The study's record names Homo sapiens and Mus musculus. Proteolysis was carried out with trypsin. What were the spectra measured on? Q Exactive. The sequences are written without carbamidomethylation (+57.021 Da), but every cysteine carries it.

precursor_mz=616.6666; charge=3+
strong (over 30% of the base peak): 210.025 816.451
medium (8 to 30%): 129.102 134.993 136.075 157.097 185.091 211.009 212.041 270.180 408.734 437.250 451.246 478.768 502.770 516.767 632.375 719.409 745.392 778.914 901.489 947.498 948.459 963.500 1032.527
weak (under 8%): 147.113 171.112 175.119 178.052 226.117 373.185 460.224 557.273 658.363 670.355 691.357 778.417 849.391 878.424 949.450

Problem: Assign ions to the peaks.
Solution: {"147.113": "y1+ +K", "632.375": "y5+", "719.409": "y6+ +S", "408.734": "y7++ +P", "947.498": "y8+ +M", "778.914": "y13++", "691.357": "b5+", "901.489": "b7+ +PL", "451.246": "b7++", "1032.527": "b8+ +M", "516.767": "b8++", "129.102": "y1-H2O+", "373.185": "internal PQF", "557.273": "internal PSPQF", "670.355": "internal PSPQFI", "136.075": "imm(Y)"}

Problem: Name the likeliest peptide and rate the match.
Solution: YKNREPLMPSPQFIK - 99%
Looks chimeric with: GVLFASGQNLAR/2 at m/z 616.84, with b2+ 157.097, y1+ 175.119, b3+ 270.180, y6+ 658.363, y7+ 745.392, y9+ 963.500